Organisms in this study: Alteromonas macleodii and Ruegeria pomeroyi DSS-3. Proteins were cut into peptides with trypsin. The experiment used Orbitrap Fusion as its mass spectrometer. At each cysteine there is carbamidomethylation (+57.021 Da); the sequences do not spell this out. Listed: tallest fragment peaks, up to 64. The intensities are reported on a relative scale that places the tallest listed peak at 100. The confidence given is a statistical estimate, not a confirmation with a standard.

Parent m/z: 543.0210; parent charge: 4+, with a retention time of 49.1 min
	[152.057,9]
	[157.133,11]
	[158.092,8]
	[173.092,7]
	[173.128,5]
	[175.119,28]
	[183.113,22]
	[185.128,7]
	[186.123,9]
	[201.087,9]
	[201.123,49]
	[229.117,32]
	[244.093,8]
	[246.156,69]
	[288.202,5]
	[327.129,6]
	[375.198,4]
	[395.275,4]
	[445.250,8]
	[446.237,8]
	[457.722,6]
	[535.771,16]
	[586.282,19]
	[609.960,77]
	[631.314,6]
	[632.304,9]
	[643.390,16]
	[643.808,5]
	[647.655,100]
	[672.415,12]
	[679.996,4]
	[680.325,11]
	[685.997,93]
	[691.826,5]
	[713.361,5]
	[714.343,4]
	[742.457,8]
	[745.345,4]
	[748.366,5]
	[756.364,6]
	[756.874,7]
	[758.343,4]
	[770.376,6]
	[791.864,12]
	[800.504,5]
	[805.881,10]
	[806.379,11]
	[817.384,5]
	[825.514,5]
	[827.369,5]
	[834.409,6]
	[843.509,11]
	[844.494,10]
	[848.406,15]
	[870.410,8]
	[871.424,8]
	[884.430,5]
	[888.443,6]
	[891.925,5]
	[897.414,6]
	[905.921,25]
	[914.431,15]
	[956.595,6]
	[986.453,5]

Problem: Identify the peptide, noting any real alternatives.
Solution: LDIAEANRTDRPGQGEAEAR (99%)

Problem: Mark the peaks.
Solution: 175.119 y1, 246.156 y2, 375.198 y3, 446.237 y4, 632.304 y6, 817.384 y8, 914.431 y9, 457.722 y9^2, 535.771 y10^2, 643.808 y12^2, 586.282 y16^3, 609.960 y17^3, 647.655 y18^3, 685.997 y19^3, 229.117 b2, 158.092 y1-NH3, 897.414 y9-NH3, 805.881 y15-NH3^2, 870.410 y16-NH3^2, 905.921 y17-NH3^2, 201.123 a2, 157.133 IA-CO internal, 173.092 AE-CO internal, 185.128 IA internal, 201.087 AE internal, 806.379 y15-NH3^2 13C

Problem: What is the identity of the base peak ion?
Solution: That's y18^3 at m/z 647.655, in other words the last 18 residues (IAEANRTDRPGQGEAEAR), charge 3+.

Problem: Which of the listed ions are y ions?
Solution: y1, y2, y3, y4, y6, y8, y9, y10, y12, y16, y17, y18 and y19.

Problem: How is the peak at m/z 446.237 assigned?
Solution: The signal at m/z 446.237 is annotated y4: the last 4 residues (AEAR), charge 1+.

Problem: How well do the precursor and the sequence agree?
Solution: Against the calculated m/z of 543.0215, the error is -1.0 ppm.